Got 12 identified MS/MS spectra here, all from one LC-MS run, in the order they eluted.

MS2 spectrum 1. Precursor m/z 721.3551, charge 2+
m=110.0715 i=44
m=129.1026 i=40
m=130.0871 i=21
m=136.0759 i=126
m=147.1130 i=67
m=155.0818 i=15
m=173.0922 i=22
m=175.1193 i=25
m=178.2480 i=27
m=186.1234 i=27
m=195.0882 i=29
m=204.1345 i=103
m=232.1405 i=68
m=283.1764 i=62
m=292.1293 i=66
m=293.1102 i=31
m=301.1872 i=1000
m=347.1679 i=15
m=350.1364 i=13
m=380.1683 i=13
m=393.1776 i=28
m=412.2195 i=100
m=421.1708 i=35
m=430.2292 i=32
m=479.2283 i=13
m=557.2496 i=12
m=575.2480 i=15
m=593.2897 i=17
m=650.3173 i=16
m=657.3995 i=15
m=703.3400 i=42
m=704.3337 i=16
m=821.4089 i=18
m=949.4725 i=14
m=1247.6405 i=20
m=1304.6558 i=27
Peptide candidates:
- HGGGALQSSGTGSAVR [fairly high, 90%]
Identified fragments:
175.12  y1
821.41  y9
949.47  y10
1247.64  y14
1304.66  y15
195.09  b2
380.17  b5
110.07  immonium H

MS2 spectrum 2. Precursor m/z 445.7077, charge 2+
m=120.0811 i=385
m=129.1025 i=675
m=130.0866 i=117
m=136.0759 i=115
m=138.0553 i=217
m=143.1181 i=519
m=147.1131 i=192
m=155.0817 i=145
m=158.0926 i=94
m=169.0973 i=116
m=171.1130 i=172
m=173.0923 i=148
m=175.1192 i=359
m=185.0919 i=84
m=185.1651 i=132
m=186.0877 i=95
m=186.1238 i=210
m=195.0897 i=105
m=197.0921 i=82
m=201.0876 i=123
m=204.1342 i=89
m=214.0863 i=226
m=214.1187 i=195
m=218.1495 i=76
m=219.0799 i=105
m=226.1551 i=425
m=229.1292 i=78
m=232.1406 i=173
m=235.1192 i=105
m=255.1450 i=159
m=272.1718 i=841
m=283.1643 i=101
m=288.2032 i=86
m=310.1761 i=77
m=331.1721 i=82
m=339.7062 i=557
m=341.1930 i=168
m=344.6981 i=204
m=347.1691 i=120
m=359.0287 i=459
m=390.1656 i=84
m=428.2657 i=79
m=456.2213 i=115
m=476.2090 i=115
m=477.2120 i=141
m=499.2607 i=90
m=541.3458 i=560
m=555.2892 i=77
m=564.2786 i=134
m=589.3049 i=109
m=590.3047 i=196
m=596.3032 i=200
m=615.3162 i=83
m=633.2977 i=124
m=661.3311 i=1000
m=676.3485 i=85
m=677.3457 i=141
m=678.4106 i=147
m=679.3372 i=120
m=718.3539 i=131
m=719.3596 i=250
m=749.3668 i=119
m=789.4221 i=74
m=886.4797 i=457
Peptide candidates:
- FM(ox)ANTYK [fairly high, 90%]
Identified fragments:
147.11  y1
310.18  y2
596.30  y5
129.10  y1-H2O
130.09  y1-NH3
679.34  y6-CH4SO
120.08  immonium F
136.08  immonium Y
Likely also present: VAM(ox)EPKPYEPR [z=3] - b2 171.11, y1 175.12, y2 272.17, y4 564.28, y5 661.33, y6 789.42, y7 886.48

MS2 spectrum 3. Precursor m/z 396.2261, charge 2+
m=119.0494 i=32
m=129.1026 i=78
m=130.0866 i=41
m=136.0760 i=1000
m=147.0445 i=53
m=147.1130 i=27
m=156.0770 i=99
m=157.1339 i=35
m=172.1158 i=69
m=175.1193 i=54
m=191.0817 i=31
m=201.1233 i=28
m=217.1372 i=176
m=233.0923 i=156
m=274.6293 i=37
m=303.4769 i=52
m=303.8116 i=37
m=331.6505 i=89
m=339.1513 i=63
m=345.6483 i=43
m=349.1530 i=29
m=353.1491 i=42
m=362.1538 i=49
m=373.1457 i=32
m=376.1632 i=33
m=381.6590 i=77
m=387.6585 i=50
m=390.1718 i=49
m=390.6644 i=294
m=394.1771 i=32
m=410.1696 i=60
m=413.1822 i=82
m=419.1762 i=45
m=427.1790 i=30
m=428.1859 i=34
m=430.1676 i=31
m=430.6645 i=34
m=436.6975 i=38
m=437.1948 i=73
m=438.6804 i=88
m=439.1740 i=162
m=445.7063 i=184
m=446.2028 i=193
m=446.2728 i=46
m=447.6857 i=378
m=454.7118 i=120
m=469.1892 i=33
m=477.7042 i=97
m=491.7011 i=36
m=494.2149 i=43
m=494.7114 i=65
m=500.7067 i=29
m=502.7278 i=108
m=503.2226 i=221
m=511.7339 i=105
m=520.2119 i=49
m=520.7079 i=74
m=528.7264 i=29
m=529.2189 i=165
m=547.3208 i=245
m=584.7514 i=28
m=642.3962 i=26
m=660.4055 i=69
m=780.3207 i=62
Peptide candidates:
- MLTATVR [fairly high, 90%]
Identified fragments:
175.12  y1
446.27  y4
547.32  y5
660.41  y6
642.40  y6-H2O
217.14  a2

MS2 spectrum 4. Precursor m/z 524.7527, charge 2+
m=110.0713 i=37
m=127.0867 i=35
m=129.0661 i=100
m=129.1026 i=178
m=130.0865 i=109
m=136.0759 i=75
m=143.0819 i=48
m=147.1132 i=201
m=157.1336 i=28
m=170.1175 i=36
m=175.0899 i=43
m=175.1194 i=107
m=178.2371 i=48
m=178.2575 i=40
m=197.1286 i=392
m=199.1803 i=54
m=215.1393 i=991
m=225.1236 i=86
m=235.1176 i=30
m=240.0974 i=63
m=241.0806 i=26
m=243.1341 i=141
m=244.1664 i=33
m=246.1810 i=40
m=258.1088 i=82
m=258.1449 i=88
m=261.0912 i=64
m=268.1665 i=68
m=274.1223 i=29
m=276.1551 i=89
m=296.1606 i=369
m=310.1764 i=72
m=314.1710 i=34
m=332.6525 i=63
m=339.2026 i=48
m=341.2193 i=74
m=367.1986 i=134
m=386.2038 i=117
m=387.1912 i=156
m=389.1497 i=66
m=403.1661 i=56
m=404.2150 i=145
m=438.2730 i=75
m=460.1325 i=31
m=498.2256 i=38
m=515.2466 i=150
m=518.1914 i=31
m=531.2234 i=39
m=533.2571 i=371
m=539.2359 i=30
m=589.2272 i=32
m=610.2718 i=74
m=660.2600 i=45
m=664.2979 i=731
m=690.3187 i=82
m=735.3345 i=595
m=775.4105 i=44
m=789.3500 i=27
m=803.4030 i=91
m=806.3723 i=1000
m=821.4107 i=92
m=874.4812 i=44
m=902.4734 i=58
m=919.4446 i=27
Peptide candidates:
- EIAAMEQEK [high, 99%]
Identified fragments:
147.11  y1
276.16  y2
404.22  y3
533.26  y4
664.30  y5
332.65  y5++
735.33  y6
806.37  y7
243.13  b2
314.17  b3
129.10  y1-H2O
130.09  y1-NH3
258.14  y2-H2O
386.20  y3-H2O
387.19  y3-NH3
515.25  y4-H2O
789.35  y7-NH3
225.12  b2-H2O
296.16  b3-H2O
367.20  b4-H2O
215.14  a2
143.08  internal-AA
240.10  internal-EQ-H2O
258.11  internal-EQ
261.09  internal-ME
274.12  internal-AAM
389.15  internal-MEQ
403.17  internal-AAME
518.19  internal-MEQE

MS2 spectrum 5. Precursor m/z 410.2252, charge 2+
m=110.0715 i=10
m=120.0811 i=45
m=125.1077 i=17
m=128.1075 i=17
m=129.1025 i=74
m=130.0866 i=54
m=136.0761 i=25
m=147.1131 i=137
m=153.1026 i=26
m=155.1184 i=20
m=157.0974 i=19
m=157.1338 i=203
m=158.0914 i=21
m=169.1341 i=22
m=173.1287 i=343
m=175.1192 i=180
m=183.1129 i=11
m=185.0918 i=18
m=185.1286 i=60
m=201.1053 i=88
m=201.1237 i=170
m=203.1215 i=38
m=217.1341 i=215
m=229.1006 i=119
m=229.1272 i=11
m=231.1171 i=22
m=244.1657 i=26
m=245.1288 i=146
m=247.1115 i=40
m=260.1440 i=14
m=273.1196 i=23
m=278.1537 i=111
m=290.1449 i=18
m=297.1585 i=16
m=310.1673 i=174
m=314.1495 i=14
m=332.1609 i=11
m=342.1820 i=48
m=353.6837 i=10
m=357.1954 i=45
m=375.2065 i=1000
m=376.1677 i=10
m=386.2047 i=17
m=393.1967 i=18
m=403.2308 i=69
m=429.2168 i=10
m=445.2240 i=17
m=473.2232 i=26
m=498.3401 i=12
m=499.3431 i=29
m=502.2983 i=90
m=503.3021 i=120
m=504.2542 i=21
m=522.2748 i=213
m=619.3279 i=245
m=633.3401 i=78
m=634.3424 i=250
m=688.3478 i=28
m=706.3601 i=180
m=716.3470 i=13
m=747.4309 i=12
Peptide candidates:
- ISPFPMK [high, 99%]
Identified fragments:
147.11  y1
278.15  y2
375.21  y3
522.27  y4
619.33  y5
310.17  y5++
706.36  y6
353.68  y6++
201.12  b2
129.10  y1-H2O
130.09  y1-NH3
260.14  y2-H2O
357.20  y3-H2O
688.35  y6-H2O
183.11  b2-H2O
173.13  a2
157.10  internal-SP-CO
185.09  internal-SP
201.11  internal-PM-CO
217.13  internal-PF-CO
229.10  internal-PM
245.13  internal-PF
314.15  internal-SPF-H2O
332.16  internal-SPF
342.18  internal-PFP
376.17  internal-FPM
429.22  internal-SPFP
473.22  internal-PFPM
120.08  immonium F

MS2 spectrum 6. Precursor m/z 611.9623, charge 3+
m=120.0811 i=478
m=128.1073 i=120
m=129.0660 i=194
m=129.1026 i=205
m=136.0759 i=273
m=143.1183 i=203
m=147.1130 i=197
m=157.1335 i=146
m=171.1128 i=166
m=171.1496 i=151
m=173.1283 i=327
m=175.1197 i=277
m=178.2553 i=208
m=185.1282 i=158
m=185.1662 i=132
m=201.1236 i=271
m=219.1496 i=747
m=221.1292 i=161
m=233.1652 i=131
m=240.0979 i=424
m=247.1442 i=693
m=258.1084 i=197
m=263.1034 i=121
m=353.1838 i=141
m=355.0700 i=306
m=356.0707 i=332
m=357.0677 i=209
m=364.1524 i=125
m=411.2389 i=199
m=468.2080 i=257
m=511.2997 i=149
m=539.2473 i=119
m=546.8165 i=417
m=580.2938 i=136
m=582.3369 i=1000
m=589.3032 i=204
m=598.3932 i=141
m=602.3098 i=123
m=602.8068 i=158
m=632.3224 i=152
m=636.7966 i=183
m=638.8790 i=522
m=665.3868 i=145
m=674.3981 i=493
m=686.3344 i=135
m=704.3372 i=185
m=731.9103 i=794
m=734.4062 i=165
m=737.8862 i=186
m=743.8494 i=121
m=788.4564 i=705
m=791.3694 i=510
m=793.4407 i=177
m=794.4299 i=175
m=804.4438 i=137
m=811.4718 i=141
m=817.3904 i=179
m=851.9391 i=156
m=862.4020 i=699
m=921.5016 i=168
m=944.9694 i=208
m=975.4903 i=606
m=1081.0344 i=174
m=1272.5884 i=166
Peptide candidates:
- VTFDVGAEDIHM(ox)NIEK [fairly high, 90%]
Identified fragments:
147.11  y1
1272.59  y11
636.80  y11++
686.33  y12++
743.85  y13++
817.39  y14++
201.12  b2
129.10  y1-H2O
173.13  a2
120.08  immonium F
Likely also present: VFIASWNQEK [z=2] - b2 247.14, y5 704.34, y6 791.37, y7 862.40, y8 975.49

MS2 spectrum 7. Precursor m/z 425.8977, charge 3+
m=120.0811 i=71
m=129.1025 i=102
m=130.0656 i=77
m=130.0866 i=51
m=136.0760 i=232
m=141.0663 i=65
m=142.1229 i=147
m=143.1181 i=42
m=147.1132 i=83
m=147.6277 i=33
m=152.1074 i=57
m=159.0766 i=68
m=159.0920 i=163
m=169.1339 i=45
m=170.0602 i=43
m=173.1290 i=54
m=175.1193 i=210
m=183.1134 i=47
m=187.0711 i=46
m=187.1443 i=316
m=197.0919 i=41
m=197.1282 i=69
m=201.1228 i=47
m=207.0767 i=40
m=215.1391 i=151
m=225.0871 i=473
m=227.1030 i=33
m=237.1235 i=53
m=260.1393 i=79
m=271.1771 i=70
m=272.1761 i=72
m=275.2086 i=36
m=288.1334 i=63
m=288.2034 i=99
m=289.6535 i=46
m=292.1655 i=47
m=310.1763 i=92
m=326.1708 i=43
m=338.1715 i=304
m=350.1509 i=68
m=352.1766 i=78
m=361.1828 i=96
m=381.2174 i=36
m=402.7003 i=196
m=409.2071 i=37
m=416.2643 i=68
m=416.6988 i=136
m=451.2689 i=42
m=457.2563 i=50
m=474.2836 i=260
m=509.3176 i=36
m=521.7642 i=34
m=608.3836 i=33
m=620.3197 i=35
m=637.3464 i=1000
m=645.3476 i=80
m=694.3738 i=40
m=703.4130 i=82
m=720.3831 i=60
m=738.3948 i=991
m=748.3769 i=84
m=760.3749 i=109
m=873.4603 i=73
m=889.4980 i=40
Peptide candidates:
- GEVTWWEIKK [fairly high, 90%]
Identified fragments:
147.11  y1
275.21  y2
703.41  y5
889.50  y6
187.07  b2
129.10  y1-H2O
130.09  y1-NH3
159.08  a2
159.09  immonium W

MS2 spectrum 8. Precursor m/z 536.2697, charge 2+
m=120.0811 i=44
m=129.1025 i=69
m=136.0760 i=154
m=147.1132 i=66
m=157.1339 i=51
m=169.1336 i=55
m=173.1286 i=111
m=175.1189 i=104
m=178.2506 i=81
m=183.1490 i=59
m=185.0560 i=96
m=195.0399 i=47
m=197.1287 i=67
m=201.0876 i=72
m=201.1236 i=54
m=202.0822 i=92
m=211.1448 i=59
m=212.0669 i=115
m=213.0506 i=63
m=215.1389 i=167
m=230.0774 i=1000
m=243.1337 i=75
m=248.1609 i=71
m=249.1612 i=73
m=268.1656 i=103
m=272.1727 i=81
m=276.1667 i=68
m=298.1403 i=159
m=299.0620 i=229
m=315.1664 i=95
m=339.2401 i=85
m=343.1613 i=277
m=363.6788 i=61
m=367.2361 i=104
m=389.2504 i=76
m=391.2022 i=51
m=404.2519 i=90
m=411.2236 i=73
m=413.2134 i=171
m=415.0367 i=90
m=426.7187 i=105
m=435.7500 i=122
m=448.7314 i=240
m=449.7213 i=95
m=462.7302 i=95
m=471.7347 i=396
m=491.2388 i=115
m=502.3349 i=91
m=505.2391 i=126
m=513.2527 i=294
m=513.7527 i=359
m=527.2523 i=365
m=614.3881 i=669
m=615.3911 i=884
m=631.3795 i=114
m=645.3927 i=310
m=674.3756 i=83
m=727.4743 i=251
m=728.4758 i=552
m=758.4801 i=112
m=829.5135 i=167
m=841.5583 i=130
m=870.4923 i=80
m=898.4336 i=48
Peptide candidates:
- (pyro)-QEAEELITR [fairly high, 90%]
Identified fragments:
175.12  y1
276.17  y2
389.25  y3
502.33  y4
631.38  y5
Likely also present: DNILPLGVTK [z=2] - y1 147.11, b2 230.08, y2 248.16, b3 343.16, y4 404.25, y6 614.39, y7 727.47

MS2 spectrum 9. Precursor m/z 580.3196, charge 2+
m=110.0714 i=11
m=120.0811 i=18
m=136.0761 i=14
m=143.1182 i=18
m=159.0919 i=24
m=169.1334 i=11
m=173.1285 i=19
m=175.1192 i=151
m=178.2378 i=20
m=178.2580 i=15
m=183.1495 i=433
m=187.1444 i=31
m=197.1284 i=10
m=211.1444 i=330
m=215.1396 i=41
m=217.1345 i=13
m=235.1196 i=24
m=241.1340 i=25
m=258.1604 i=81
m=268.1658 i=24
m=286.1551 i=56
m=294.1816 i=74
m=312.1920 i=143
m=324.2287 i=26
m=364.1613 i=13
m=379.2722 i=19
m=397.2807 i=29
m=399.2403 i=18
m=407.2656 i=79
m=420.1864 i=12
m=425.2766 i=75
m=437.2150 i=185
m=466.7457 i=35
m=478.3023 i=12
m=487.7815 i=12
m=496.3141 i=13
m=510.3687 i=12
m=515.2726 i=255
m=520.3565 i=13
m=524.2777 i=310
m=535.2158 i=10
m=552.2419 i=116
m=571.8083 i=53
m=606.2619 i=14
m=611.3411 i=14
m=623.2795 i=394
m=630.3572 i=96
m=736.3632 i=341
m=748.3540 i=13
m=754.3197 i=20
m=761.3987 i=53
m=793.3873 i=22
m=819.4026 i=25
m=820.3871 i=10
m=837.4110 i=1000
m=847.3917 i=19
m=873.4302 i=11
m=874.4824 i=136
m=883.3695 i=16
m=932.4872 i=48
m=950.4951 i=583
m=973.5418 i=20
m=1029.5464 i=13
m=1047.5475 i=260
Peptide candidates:
- WVIMPSLSAR [fairly high, 90%]
Identified fragments:
175.12  y1
630.36  y6
761.40  y7
874.48  y8
973.54  y9
286.16  b2
399.24  b3
258.16  a2
571.81  prec-NH3++
159.09  immonium W
Likely also present: IPLTIADFDR [z=2] - b2 211.14, b3 324.23, b4 425.28, y3 437.22, y4 552.24, y5 623.28, y6 736.36, y7 837.41, y8 950.50, y9 1047.55

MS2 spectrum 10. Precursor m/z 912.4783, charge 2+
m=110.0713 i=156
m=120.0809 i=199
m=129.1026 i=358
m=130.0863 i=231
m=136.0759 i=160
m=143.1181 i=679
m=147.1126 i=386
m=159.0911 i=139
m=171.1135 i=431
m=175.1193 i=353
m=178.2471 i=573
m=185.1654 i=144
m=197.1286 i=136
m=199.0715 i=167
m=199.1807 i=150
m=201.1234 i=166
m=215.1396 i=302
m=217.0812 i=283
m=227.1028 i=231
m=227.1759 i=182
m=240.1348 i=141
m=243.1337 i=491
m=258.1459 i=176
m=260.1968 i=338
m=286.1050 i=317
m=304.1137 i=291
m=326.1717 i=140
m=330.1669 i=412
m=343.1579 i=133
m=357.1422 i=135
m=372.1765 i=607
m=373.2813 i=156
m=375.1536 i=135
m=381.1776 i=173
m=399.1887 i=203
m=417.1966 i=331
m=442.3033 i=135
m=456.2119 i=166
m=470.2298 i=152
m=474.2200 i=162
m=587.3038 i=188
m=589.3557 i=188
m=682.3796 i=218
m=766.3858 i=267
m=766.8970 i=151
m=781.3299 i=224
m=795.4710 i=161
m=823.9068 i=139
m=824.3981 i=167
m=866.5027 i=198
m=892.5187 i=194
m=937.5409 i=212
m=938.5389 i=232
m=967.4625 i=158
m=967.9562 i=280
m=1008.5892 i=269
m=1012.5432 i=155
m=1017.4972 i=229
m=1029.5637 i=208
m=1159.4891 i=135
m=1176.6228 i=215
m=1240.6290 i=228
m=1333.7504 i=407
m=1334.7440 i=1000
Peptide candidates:
- LEEIVFQESLGTM(ox)LAK [fairly high, 90%]
Identified fragments:
147.11  y1
1240.63  y11
243.13  b2
372.18  b3
129.10  y1-H2O
130.09  y1-NH3
201.12  y2-NH3
1029.56  y10-CH4SO
1176.62  y11-CH4SO
215.14  a2
120.08  immonium F

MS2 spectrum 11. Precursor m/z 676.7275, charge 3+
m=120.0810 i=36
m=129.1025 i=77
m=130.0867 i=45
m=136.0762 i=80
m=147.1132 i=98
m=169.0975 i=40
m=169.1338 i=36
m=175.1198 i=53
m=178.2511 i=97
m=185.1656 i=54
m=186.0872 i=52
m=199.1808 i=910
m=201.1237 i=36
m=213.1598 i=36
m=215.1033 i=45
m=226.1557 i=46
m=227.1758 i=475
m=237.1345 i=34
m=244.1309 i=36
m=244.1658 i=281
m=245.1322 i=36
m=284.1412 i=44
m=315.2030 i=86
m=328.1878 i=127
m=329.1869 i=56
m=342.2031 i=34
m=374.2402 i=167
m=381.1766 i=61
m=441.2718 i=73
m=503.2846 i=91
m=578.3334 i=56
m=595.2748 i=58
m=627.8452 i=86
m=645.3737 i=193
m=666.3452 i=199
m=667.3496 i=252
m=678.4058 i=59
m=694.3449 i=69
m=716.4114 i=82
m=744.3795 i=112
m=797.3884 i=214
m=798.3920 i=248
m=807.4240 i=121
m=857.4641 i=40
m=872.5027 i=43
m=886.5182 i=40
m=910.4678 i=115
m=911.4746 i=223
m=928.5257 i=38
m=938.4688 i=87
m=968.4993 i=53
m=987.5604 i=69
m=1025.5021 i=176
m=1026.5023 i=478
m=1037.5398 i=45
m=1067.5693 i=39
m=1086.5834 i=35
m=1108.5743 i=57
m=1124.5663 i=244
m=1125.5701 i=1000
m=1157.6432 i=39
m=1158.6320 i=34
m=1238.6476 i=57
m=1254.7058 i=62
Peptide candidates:
- HVLVEVPPGITGLAPYPLR [fairly high, 90%]
Identified fragments:
175.12  y1
645.37  y5
716.41  y6
886.52  y8
987.56  y9
1254.71  y12
237.13  b2
578.33  b5
928.53  b9
136.08  immonium Y
Likely also present: LIVDLMYEGGIK [z=2] - y1 147.11, b2 227.18, y4 374.24, b4 441.27, y5 503.28, y6 666.35, y7 797.39, y8 910.47, y9 1025.50, y10 1124.57

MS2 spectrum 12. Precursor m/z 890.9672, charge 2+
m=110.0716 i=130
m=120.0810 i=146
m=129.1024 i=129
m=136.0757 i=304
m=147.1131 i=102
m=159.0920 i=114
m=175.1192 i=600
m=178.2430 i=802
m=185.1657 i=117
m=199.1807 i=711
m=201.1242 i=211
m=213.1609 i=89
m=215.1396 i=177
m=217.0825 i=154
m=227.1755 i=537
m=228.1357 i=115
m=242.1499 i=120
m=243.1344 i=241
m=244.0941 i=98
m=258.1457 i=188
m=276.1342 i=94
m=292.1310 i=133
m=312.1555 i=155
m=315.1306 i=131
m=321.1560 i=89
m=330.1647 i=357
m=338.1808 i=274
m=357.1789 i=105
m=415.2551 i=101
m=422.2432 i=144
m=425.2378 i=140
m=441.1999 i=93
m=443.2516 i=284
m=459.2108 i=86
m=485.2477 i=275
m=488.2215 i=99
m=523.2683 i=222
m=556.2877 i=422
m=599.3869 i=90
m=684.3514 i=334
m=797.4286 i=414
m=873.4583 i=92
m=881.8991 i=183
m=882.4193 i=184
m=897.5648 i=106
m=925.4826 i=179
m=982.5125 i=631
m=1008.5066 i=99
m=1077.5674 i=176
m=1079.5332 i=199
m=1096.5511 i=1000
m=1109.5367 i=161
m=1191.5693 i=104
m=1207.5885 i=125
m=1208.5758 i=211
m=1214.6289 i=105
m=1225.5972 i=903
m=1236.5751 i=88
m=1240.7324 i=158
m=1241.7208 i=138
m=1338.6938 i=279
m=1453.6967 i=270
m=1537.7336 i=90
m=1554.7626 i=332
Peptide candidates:
- LLTDLENGQLQAFYR [high, 99%]
Identified fragments:
175.12  y1
338.18  y2
485.25  y3
556.29  y4
684.35  y5
797.43  y6
925.48  y7
982.51  y8
1096.55  y9
1225.60  y10
1338.69  y11
1453.70  y12
1554.76  y13
227.18  b2
443.25  b4
321.16  y2-NH3
1079.53  y9-NH3
1207.59  y10-H2O
1208.58  y10-NH3
1537.73  y13-NH3
425.24  b4-H2O
199.18  a2
415.26  a4
215.14  internal-LT
217.08  internal-TD
242.15  internal-QL
243.13  internal-LE
244.09  internal-EN
312.16  internal-LTD-H2O
330.16  internal-LTD
357.18  internal-LEN
459.21  internal-TDLE
120.08  immonium F
136.08  immonium Y

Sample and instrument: The biological source of the sample is Moorella thermoacetica ATCC 39073. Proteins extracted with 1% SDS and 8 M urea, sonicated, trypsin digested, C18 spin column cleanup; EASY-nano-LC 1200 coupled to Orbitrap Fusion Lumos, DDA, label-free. Experimental condition: strain: ATCC 39073. The peptides come from proteins digested with trypsin. Instrument: Orbitrap Fusion Lumos; fragmentation: HCD.